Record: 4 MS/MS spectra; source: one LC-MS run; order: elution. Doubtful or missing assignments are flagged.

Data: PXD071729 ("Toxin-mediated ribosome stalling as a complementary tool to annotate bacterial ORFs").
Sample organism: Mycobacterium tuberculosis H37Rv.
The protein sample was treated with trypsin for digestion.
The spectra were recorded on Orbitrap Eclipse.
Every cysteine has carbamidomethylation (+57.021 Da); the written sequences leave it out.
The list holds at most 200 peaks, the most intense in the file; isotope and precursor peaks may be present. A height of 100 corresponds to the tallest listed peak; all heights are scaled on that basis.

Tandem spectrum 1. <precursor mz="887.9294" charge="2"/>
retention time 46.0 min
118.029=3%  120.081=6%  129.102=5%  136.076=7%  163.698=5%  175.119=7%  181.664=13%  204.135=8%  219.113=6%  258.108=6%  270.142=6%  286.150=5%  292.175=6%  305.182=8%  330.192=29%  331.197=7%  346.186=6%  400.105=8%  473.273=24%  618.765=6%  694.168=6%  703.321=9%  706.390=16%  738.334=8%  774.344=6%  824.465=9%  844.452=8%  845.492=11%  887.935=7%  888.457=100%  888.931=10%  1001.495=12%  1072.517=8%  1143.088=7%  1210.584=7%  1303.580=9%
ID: FAEAFHATGQNQPATGK (prob. 0.90)
Mods: none
Observed mass: 1773.844 Da
Marked peaks: 120.08 = imm F | 129.10 = y(1)-18 | 204.14 = y(2) | 219.11 = b(2) | 305.18 = y(3) | 473.27 = y(5) | 703.32 = b(6) | 774.34 = b(7) | 887.94 = p^2 | 1001.50 = y(10)

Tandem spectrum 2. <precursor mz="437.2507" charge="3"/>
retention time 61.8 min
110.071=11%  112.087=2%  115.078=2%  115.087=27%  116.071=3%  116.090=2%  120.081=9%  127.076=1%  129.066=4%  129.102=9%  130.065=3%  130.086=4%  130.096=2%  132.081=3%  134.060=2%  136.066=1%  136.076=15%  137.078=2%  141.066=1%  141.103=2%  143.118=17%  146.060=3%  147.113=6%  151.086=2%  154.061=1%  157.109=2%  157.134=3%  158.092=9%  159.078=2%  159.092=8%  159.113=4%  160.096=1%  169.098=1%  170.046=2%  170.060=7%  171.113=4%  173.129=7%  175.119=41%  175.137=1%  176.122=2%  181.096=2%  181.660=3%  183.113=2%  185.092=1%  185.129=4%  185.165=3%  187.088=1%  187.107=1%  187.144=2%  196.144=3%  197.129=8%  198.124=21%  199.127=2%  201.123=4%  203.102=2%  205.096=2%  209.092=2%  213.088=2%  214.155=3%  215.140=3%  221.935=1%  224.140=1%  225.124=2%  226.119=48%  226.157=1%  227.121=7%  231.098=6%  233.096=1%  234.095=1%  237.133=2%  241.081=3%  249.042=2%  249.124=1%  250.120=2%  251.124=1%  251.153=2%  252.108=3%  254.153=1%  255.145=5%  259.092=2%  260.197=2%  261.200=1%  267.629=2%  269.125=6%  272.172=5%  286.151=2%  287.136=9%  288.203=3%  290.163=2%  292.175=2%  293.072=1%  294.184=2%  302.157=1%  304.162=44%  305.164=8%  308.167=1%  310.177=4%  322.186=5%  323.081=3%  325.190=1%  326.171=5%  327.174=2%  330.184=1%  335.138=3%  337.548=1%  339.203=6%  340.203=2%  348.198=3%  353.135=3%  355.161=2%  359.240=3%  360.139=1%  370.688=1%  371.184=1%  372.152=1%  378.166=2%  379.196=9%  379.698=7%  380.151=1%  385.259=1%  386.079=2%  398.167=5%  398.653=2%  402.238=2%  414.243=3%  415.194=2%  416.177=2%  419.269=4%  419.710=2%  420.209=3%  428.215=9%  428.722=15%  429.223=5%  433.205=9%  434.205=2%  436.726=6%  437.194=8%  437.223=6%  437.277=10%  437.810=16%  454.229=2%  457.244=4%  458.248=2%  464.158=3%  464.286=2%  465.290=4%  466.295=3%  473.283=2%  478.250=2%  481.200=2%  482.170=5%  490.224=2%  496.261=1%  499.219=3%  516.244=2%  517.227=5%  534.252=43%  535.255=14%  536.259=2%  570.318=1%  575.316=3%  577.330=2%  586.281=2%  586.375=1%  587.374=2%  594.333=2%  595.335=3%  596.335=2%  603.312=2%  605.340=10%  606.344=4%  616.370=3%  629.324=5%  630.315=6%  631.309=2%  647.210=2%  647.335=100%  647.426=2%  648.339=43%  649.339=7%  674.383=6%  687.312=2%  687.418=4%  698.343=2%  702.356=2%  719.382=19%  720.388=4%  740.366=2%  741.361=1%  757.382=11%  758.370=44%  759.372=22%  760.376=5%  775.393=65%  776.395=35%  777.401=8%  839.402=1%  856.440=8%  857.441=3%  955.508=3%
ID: AVLAVHNGYIPR (prob. 0.99)
Mods: none
Observed mass: 1308.730 Da
Marked peaks: 110.07 = imm H | 112.09 = imm R-17 | 136.08 = imm Y | 137.08 = imm Y M+1 | 143.12 = a(2) | 157.11 = y(1)-18 | 158.09 = y(1)-17 | 171.11 = b(2) | 175.12 = y(1) | 176.12 = y(1) M+1 | 255.15 = y(2)-17 | 272.17 = y(2) | 385.26 = y(3) | 420.21 = y(7)-17^2 | 428.72 = y(7)^2 | 429.22 = y(7)^2 M+1 | 570.32 = y(10)^2 | 605.34 = y(5) | 606.34 = y(5) M+1 | 702.36 = y(6)-17 | 719.38 = y(6) | 720.39 = y(6) M+1 | 856.44 = y(7) | 857.44 = y(7) M+1 | 955.51 = y(8)

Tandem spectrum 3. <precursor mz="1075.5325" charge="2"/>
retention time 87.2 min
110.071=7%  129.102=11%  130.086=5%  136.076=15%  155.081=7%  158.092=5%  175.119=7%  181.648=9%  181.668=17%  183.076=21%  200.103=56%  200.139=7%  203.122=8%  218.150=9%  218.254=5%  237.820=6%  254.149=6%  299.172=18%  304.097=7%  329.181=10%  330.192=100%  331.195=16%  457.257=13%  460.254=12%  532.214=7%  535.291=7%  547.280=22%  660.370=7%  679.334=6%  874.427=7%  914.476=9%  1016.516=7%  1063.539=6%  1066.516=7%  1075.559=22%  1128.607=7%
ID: AQVM[Oxidation]GDLDKLTGNMISNQAK (prob. 0.65); or AQVMGDLDKLTGNM[Oxidation]ISNQAK (prob. 0.20)
The peaks do not settle the modification site.
Observed mass: 2149.050 Da
Marked peaks, assuming the first: 129.10 = y(1)-18 | 130.09 = y(1)-17 | 183.08 = b(2)-17 | 200.10 = b(2) | 200.14 = y(2)-18 | 218.15 = y(2) | 299.17 = b(3) | 329.18 = y(3)-17 | 460.25 = y(4) | 547.28 = y(5) | 660.37 = y(6) | 1063.54 = y(10) | 1066.52 = p-18^2

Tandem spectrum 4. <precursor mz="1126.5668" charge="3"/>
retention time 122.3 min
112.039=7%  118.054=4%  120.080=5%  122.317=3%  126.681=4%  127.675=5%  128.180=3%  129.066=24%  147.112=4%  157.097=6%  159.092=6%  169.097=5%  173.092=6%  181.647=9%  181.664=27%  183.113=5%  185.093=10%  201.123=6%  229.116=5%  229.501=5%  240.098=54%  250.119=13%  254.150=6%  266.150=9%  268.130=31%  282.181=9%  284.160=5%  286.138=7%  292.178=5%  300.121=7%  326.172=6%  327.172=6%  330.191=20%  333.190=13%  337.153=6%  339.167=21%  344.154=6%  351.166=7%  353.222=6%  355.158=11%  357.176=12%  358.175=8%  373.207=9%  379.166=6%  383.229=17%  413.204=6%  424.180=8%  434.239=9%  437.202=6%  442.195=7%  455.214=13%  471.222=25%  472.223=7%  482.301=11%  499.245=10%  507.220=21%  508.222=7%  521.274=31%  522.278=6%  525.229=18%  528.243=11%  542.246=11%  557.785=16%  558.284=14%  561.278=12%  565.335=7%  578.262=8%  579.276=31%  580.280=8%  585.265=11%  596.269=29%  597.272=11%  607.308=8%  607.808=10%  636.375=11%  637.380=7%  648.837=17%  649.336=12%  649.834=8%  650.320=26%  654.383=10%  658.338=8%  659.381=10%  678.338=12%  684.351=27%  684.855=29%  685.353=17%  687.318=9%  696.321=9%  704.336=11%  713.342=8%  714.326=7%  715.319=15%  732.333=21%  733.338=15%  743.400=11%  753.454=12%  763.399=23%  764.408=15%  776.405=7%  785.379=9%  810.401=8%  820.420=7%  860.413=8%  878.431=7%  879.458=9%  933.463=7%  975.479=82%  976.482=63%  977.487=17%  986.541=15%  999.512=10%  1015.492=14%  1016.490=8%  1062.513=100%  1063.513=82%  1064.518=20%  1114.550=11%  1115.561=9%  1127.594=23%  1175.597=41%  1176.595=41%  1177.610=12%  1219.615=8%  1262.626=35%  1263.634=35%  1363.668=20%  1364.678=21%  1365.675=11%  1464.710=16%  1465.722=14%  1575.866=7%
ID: [Acetyl]-SQPSTANGGFPSVVVTAVTATTSISPDIESTWK (prob. 0.90)
Mods: acetylation on the N-terminus
Observed mass: 3376.679 Da
Marked peaks: 120.08 = imm F | 147.11 = y(1) | 159.09 = imm W | 240.10 = b(2)-18 | 266.15 = internal-PSV-18 | 268.13 = internal-PST-18 | 284.16 = internal-PSV | 286.14 = internal-PST | 300.12 = internal-SPD | 326.17 = internal-PDI | 333.19 = y(2) | 337.15 = b(3)-18 | 355.16 = b(3) | 357.18 = internal-PSTA | 373.21 = internal-TAVT | 383.23 = internal-PSVV | 413.20 = internal-ISPD | 424.18 = b(4)-18 | 434.24 = y(3) | 442.20 = b(4) | 455.21 = internal-PDIE | 471.22 = internal-PSTAN | 472.22 = internal-PSTAN M+1 | 482.30 = internal-PSVVV | 521.27 = y(4) | 522.28 = y(4) M+1 | 525.23 = b(5)-18 | 528.24 = internal-PSTANG | 542.25 = internal-PDIES | 596.27 = b(6)-18 | 597.27 = b(6)-18 M+1 | 650.32 = y(5) | 763.40 = y(6) | 764.41 = y(6) M+1 | 810.40 = y(15)-17^2 | 860.41 = y(7)-18 | 878.43 = y(7) | 975.48 = y(8) | 976.48 = y(8) M+1 | 977.49 = y(8) M+2 | 1062.51 = y(9) | 1063.51 = y(9) M+1 | 1064.52 = y(9) M+2 | 1175.60 = y(10) | 1176.60 = y(10) M+1 | 1262.63 = y(11) | 1263.63 = y(11) M+1 | 1363.67 = y(12) | 1364.68 = y(12) M+1 | 1365.68 = y(12) M+2 | 1464.71 = y(13) | 1465.72 = y(13) M+1